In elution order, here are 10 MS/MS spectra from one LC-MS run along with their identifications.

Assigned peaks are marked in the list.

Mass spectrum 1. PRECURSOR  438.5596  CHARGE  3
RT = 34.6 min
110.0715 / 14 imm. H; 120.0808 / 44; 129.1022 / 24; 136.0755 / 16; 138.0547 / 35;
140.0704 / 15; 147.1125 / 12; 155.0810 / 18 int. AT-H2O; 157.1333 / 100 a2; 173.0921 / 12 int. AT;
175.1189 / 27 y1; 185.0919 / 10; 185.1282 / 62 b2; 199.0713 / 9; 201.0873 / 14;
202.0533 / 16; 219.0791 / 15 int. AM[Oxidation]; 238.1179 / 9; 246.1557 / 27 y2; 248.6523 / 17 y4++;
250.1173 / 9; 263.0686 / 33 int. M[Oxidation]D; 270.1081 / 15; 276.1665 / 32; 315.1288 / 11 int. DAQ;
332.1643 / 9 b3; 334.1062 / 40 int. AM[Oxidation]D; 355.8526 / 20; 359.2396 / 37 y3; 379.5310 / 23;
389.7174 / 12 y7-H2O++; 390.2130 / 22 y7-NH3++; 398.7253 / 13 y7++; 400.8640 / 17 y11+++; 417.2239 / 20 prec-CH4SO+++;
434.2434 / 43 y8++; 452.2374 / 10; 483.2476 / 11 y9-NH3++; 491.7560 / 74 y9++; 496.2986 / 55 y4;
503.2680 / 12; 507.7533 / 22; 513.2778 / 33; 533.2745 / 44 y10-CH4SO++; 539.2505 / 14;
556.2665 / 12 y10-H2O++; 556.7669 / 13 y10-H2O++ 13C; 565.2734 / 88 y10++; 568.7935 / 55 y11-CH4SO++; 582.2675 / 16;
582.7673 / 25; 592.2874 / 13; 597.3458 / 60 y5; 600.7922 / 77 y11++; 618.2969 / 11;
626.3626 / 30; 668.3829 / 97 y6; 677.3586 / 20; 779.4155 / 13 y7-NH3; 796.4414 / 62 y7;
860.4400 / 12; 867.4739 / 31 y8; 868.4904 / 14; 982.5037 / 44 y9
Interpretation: LAM[Oxidation]DAQATHLAR
Confidence in the match: very strong, 99%

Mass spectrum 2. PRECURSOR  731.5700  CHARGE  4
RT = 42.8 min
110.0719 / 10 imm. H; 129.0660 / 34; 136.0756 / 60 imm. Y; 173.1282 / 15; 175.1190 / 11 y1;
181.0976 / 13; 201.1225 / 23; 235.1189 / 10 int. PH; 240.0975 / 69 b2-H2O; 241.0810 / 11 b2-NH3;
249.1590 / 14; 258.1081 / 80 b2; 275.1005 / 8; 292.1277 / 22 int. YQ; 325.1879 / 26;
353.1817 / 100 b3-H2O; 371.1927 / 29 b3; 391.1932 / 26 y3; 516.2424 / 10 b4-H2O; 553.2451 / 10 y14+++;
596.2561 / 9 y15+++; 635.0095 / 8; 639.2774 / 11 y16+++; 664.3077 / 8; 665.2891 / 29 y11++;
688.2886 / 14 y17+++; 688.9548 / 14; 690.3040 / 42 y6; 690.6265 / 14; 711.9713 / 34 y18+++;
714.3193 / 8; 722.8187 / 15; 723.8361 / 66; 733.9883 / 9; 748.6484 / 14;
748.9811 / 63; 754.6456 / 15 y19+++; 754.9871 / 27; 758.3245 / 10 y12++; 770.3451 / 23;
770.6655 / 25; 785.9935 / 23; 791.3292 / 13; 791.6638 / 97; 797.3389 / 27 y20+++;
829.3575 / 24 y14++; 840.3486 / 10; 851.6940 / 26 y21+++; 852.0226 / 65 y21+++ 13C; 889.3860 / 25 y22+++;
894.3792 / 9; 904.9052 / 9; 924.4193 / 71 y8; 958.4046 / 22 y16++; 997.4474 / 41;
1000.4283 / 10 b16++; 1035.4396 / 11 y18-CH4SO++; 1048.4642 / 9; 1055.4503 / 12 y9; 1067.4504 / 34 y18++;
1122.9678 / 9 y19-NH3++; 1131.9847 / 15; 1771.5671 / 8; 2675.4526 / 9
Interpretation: EQLYQQAM[Oxidation]EEAAWHHMPHPSDSER
Confidence in the match: very strong, 99%

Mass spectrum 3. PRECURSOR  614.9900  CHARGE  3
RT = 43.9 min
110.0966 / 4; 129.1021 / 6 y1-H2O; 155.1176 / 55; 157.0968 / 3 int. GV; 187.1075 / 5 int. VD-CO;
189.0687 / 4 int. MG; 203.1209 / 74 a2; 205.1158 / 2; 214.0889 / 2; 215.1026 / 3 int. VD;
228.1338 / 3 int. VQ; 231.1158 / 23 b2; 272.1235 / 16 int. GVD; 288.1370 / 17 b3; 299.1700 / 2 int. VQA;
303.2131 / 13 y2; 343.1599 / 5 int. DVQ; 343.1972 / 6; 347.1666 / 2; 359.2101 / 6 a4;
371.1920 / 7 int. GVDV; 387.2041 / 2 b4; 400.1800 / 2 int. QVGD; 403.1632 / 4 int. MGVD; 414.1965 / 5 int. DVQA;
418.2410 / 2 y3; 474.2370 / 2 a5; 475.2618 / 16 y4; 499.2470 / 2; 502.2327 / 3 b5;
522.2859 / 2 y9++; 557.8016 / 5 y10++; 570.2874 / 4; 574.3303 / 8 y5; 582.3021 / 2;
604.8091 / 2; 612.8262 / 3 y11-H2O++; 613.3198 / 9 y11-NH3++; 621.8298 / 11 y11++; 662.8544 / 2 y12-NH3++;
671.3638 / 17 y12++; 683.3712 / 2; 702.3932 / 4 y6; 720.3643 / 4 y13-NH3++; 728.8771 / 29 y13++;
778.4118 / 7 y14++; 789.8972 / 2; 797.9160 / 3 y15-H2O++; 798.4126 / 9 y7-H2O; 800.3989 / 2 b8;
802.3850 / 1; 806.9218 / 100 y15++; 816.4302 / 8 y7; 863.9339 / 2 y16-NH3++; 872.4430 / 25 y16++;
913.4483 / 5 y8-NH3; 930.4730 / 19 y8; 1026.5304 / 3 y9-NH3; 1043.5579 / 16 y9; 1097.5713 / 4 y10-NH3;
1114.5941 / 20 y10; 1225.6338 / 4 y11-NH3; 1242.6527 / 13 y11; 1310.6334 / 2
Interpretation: VMGVDVQALNNQVGDRK
Confidence in the match: very strong, 99%

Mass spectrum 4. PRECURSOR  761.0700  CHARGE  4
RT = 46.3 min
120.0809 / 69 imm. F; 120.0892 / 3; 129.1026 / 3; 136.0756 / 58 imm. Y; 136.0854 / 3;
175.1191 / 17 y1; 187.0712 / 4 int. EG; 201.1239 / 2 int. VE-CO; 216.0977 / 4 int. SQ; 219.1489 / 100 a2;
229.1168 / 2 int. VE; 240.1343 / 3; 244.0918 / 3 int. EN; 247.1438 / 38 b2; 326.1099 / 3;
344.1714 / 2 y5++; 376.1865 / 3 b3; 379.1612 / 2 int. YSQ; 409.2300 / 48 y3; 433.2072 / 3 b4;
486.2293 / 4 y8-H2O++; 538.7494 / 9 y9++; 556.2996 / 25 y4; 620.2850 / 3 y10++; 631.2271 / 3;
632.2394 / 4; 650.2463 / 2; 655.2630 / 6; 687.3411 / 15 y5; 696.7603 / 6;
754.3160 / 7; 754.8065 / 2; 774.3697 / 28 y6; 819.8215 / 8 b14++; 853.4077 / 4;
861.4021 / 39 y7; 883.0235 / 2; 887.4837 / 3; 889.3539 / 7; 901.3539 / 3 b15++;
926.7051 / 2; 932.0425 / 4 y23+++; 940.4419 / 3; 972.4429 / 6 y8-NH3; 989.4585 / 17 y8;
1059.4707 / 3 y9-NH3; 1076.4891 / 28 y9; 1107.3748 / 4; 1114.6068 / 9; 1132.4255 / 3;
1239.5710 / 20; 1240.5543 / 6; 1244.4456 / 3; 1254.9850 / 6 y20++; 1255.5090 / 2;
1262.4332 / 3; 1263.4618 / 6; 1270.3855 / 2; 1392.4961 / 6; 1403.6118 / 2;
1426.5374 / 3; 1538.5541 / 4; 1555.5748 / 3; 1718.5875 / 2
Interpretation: FVEGVDSDYHDENMYYSQSSMFPHR via the M+1 peak
Confidence in the match: strong, 90%

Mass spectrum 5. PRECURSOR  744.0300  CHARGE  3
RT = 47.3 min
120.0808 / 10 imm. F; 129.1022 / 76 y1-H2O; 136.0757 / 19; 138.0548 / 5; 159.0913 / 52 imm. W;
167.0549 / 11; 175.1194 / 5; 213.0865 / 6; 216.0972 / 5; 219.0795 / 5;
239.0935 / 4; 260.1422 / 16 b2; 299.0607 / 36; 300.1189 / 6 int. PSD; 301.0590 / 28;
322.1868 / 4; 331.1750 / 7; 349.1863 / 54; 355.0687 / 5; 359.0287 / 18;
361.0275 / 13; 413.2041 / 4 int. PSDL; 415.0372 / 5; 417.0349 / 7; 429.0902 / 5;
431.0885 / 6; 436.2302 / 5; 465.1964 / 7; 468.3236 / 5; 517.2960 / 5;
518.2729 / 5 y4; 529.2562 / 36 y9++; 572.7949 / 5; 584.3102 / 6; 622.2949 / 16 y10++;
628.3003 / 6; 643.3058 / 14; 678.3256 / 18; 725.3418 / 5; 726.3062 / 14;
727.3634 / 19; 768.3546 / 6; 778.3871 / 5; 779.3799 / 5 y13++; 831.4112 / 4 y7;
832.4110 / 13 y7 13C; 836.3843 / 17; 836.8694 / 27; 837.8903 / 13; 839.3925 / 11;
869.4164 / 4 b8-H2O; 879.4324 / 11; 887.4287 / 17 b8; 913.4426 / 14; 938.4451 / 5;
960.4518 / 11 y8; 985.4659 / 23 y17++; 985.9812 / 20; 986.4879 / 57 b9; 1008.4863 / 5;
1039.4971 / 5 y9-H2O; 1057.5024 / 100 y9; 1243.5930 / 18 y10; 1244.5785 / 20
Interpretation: MKPSDLSQVWPEANQHFSK via the M+1 peak
Confidence in the match: strong, 90%

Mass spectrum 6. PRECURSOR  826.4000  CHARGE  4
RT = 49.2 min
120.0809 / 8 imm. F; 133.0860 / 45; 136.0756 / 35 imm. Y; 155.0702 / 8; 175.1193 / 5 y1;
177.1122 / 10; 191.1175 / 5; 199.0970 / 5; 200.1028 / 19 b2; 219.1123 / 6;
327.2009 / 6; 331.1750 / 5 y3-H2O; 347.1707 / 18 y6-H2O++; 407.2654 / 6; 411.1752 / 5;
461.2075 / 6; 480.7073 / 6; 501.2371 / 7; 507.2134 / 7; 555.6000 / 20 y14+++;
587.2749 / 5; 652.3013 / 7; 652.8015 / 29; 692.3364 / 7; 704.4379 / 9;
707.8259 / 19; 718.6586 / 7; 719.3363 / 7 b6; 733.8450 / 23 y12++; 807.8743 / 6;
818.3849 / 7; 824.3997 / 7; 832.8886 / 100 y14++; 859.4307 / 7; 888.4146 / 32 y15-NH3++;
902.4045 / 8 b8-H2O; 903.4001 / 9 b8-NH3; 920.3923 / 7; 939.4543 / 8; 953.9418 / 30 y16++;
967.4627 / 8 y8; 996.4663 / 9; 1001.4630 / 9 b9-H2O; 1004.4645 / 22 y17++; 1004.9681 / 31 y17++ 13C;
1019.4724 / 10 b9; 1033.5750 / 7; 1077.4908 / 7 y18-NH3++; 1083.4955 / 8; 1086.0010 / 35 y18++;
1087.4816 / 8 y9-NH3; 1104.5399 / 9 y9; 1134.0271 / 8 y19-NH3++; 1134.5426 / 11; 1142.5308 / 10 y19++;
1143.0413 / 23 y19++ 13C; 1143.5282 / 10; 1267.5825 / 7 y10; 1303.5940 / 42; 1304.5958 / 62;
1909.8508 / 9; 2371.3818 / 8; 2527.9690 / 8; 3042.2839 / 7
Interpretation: AQQDYLNSVIYTNQPTAQYHQQFNTSSR
Confidence in the match: strong, 90%

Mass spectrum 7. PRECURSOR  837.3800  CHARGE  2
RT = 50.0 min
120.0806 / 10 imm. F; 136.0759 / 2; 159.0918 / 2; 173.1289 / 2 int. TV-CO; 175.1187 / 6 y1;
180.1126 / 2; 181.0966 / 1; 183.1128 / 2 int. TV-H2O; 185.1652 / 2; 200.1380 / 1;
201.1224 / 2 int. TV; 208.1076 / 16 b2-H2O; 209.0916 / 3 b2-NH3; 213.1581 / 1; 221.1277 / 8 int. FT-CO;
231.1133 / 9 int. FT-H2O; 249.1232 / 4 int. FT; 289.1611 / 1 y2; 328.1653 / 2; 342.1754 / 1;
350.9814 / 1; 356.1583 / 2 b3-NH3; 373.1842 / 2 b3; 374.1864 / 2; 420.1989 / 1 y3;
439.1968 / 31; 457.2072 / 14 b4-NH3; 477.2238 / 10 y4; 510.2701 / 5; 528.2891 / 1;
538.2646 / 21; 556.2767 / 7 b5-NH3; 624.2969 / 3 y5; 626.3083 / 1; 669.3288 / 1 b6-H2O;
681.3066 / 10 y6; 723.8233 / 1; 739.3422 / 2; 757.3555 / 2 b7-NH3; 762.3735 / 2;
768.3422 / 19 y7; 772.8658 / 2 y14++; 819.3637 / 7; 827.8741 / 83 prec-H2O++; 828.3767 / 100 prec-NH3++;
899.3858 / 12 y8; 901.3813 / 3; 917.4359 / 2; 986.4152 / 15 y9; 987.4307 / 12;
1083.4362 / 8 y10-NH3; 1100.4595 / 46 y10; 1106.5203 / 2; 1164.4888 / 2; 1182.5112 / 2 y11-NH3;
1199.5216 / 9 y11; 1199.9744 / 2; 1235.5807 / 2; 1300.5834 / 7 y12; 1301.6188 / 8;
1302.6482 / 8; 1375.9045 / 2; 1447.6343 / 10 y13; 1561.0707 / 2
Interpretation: QPFTVNSMSGFGMNR via the M+1 peak
Confidence in the match: strong, 90%

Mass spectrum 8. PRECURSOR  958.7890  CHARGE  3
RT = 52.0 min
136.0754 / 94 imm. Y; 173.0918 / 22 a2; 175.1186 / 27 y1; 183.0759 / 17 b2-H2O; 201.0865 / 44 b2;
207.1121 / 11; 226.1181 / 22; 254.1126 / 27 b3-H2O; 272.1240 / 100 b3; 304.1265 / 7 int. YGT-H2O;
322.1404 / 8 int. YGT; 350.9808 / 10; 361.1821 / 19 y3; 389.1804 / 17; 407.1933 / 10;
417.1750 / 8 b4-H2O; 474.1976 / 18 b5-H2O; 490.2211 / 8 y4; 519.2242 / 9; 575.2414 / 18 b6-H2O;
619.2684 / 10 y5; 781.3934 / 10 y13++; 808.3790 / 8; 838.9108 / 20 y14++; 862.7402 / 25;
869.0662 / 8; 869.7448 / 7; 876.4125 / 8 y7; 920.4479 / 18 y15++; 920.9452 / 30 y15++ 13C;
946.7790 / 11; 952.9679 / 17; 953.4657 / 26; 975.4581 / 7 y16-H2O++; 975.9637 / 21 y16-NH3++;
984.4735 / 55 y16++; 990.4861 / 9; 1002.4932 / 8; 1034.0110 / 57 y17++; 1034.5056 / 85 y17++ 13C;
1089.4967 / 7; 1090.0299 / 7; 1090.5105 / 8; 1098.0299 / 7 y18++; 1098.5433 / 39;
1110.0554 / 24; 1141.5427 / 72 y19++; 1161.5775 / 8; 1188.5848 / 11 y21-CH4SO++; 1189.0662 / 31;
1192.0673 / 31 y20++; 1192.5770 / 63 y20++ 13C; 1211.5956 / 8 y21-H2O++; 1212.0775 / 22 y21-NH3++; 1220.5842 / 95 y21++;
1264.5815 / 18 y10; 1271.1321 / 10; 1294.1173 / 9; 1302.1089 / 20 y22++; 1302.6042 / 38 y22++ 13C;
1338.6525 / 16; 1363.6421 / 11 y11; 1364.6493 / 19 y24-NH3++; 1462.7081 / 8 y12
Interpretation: EAAYGTSQVQYDVVVQM[Oxidation]LEKEEADR
Confidence in the match: very strong, 99%

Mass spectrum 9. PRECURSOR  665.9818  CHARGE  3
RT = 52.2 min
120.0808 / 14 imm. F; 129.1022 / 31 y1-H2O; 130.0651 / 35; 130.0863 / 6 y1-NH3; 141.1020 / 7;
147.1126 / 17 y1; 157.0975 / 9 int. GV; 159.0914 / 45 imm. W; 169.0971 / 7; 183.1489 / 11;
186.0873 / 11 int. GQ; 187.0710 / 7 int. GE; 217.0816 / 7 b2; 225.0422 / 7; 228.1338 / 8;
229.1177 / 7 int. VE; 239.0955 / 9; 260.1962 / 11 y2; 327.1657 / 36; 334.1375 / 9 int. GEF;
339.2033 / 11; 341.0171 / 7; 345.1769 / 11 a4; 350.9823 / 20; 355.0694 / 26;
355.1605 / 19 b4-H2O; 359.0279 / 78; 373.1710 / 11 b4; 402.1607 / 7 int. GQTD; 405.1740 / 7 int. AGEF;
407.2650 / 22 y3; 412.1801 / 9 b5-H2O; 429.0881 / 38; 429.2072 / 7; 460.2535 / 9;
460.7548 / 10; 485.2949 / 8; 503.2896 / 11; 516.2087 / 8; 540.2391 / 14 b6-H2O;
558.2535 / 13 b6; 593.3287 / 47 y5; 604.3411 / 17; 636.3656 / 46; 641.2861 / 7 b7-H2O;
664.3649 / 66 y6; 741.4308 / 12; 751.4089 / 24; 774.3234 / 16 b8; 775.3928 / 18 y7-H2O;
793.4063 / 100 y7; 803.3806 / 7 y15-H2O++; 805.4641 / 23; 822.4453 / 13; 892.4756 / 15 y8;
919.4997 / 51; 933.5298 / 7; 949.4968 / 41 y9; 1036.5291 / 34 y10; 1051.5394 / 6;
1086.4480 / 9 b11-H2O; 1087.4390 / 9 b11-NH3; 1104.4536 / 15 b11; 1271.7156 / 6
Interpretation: ESGVGQTDWSGVEAGEFLK
Confidence in the match: very strong, 99%

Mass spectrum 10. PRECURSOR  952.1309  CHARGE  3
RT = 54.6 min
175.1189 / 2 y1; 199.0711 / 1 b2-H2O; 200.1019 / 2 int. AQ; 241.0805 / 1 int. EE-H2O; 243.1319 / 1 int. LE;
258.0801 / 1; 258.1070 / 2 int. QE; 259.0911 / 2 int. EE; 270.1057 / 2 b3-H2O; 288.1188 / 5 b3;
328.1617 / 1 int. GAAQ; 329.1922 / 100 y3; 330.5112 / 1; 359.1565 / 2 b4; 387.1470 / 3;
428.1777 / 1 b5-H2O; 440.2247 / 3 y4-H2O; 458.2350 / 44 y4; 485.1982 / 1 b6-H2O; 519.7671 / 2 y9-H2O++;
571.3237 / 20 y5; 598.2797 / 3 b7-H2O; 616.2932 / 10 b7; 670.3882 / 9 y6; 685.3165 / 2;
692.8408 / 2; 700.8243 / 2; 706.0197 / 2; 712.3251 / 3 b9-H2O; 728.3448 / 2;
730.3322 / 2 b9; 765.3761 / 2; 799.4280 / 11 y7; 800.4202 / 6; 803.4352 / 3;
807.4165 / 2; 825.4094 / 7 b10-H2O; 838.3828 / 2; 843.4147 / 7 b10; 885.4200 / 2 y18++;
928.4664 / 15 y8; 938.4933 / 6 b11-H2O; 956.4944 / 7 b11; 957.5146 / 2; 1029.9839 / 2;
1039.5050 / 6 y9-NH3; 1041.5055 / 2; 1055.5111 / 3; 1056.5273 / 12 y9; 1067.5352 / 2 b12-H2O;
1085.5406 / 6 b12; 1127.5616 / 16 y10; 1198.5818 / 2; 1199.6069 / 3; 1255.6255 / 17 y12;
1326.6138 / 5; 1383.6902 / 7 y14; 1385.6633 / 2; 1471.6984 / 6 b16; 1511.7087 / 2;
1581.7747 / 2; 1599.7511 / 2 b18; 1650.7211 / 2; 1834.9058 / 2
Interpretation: ESAASGLGGLLEEEGAGAGAAQEEVLEPGR
Confidence in the match: very strong, 99%

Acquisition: organism=Homo sapiens. Proteolysis: trypsin. Peptides were fragmented with HCD.